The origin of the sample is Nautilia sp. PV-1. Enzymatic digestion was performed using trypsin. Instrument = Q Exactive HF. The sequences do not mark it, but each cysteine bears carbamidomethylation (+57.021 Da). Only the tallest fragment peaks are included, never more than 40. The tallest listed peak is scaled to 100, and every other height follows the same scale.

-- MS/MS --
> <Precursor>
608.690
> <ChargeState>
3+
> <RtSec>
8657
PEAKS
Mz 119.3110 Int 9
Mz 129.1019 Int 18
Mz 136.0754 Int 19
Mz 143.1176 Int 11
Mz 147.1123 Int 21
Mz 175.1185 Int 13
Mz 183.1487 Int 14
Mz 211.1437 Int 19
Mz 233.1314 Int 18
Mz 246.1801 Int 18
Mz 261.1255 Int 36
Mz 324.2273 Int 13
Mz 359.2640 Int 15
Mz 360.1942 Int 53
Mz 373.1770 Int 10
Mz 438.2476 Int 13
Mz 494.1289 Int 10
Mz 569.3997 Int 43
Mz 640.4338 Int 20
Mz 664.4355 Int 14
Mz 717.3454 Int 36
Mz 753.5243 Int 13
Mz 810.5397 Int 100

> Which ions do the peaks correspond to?
y1-H2O 129.10, y1 147.11, PI-CO internal 183.15, PI internal 211.14, a2 233.13, y2 246.18, b2 261.13, PII internal 324.23, y3 359.26, b3 360.19, y5 569.40, y6 640.43, b6 717.35, y7 753.52, y8 810.54

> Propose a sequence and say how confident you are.
1. M(ox)LVLDEPSLGLAPIIVK (very strong, 99%)

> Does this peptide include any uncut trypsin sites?
No.

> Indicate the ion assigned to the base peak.
The peak at m/z 810.5397 is assigned to y8, which represents the last 8 residues (GLAPIIVK), charge 1+.